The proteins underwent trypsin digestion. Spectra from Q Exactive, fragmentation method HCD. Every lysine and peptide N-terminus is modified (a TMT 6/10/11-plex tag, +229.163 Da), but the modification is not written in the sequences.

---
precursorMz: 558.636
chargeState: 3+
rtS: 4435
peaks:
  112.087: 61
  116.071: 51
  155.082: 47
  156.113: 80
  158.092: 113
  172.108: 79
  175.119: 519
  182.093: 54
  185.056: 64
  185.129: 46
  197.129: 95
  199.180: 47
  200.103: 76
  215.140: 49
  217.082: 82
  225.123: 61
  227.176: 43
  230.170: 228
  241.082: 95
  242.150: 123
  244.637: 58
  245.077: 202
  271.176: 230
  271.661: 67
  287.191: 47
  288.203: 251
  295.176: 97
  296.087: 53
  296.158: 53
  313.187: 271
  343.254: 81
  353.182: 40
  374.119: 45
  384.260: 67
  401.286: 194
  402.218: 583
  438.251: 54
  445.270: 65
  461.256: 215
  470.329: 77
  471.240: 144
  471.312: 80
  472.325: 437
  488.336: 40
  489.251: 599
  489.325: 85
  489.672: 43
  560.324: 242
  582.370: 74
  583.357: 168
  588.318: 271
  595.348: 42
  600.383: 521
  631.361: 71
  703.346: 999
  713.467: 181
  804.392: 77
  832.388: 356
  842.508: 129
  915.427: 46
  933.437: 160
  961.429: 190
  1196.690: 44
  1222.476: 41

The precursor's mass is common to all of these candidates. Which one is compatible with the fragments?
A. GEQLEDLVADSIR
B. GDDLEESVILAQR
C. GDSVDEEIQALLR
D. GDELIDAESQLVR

Answer: C
b and y ions matched to peaks: 3 for A, 4 for B, 14 for C and 3 for D.

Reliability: 99%
What each peak is: 175.119 -> y1 | 288.203 -> y2 | 401.286 -> y3 | 472.325 -> y4 | 600.383 -> y5 | 713.467 -> y6 | 842.508 -> y7 | 287.191 -> b1 | 402.218 -> b2 | 489.251 -> b3 | 588.318 -> b4 | 703.346 -> b5 | 832.388 -> b6 | 961.429 -> b7 | 158.092 -> y1-NH3 | 271.176 -> y2-NH3 | 384.260 -> y3-NH3 | 583.357 -> y5-NH3 | 471.240 -> b3-H2O | 461.256 -> a3 | 560.324 -> a4 | 804.392 -> a6 | 933.437 -> a7 | 172.108 -> internal QA-CO | 185.129 -> internal AL | 199.180 -> internal LL-CO | 200.103 -> internal QA | 217.082 -> internal DE-CO | 227.176 -> internal LL | 242.150 -> internal IQ | 245.077 -> internal DE | 313.187 -> internal IQA | 374.119 -> internal DEE | 112.087 -> imm R-NH3 | 230.170 -> intact tag